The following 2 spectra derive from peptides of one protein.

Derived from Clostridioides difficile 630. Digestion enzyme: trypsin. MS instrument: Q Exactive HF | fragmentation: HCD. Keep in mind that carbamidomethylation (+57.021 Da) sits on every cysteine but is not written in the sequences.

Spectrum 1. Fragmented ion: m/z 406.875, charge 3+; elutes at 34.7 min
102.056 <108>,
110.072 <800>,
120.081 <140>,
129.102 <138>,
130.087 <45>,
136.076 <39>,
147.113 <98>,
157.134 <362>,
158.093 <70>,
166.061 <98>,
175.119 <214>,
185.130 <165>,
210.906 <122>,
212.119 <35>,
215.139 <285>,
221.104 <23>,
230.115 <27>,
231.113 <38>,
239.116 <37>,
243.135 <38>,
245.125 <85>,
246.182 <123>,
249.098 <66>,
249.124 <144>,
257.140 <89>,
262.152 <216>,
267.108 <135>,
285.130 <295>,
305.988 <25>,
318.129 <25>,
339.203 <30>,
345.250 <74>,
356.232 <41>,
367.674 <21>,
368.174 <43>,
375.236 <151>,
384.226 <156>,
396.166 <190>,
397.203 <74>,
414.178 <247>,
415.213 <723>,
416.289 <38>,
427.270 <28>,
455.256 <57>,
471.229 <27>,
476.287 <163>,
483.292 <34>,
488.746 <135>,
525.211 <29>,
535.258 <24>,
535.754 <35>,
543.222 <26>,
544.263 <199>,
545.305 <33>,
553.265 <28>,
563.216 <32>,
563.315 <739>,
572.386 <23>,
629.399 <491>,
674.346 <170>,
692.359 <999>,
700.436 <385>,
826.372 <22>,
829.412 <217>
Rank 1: LEFHESTISR (confidence 99%)
Interpreted peaks: 102.056 immonium E; 110.072 immonium H; 120.081 immonium F; 158.093 y1-NH3; 175.119 y1; 215.139 a2; 239.116 HE-CO internal; 243.135 b2; 245.125 y2-NH3; 249.098 HE-H2O internal; 262.152 y2; 267.108 HE internal; 318.129 EST internal; 375.236 y3; 396.166 EFH-H2O internal; 414.178 EFH internal; 415.213 y7²⁺; 476.287 y4; 488.746 y8²⁺; 543.222 EFHE internal; 544.263 y9-H2O²⁺; 545.305 y5-H2O; 553.265 y9²⁺; 563.315 y5; 674.346 y6-H2O; 692.359 y6; 826.372 b7-H2O; 829.412 y7
Looks chimeric with: LAGGVAVVK, 2+, precursor 407.26. Ions: 147.113 y1; 185.130 b2; 246.182 y2; 345.250 y3; 416.289 y4; 629.399 y7; 700.436 y8

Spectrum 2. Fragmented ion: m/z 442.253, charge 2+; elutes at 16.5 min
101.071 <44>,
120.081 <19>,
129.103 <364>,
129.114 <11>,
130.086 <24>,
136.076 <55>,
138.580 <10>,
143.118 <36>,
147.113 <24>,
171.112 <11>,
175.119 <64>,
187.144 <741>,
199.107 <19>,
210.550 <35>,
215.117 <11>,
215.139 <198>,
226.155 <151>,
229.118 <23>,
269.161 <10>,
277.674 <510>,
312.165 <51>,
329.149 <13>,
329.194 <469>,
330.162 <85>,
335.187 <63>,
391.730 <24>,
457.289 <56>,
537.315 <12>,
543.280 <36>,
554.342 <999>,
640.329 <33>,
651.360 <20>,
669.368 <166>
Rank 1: TLDPKPGR (confidence 99%)
Interpreted peaks: 129.114 immonium R; 175.119 y1; 187.144 a2; 215.139 b2; 226.155 PK internal; 229.118 LD internal; 269.161 y5-NH3²⁺; 277.674 y5²⁺; 312.165 y3-NH3; 329.194 y3; 335.187 y6²⁺; 391.730 y7²⁺; 457.289 y4; 537.315 y5-NH3; 554.342 y5; 651.360 y6-H2O; 669.368 y6

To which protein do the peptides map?
RNA polymerase sigma-54 factor (rpoN, Q181U0).

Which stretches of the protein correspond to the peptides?
TLDPKPGR (226-233), LEFHESTISR (346-355).

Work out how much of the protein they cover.
Coverage: 18 of 448 residues, 4%.